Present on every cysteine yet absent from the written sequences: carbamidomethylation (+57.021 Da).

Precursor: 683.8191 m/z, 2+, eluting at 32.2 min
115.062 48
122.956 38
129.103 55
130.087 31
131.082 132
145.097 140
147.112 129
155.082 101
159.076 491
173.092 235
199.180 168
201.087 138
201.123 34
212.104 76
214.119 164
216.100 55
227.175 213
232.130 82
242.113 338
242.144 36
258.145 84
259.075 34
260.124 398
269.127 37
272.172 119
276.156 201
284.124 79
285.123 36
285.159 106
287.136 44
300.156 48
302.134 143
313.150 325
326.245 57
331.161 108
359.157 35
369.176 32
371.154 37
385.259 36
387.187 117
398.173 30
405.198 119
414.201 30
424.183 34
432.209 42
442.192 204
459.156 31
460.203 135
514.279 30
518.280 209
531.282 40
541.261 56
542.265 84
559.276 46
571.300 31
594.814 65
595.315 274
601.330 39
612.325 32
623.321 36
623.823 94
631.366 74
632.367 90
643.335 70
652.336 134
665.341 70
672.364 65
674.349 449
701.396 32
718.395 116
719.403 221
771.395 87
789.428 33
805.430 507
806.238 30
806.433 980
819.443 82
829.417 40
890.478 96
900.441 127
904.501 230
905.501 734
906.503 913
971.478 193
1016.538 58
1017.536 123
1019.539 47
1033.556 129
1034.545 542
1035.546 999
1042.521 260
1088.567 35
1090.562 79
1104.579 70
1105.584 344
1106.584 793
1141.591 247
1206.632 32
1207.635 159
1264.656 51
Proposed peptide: EM[Oxidation]AEAFASEIPR
ID confidence: 90%
Alternative assignments: none in contention
Mods: oxidation on M2; Molecular formula: C58H91N15O21S; Calculated mass: 1365.6235 Da; Intensity explained: 4%; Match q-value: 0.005; Residues whose order the peaks leave open: E1-M2, S8-E9, P11-R12
Ion assignments:
ion	m/z
y2	272.172
y3	385.259
y5	601.330
y6	672.364
y7	819.443
y8	890.478
y9	1019.539
y10	1090.562
b2-H2O	259.075
b3-CH4SO	284.124
b4-H2O	459.156
Likely also present: TGTAEVSSILEEK (2+), giving y1 147.112, b2 159.076, b3 260.124, y2 276.156, b4 331.161, y3 405.198, b5 460.203, b6 559.276, y5 631.366, y7 805.430, y8 904.501, y10 1104.579

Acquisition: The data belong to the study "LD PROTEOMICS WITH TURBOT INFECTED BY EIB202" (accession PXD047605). The sample derives from Scophthalmus maximus. Experimental condition: material: liver lipid droplets; time: 48 hours post-injection; treatment: PBS injection (control). The digesting enzyme was trypsin. Mass spectrometer: Q Exactive HF. Fragmentation method: HCD.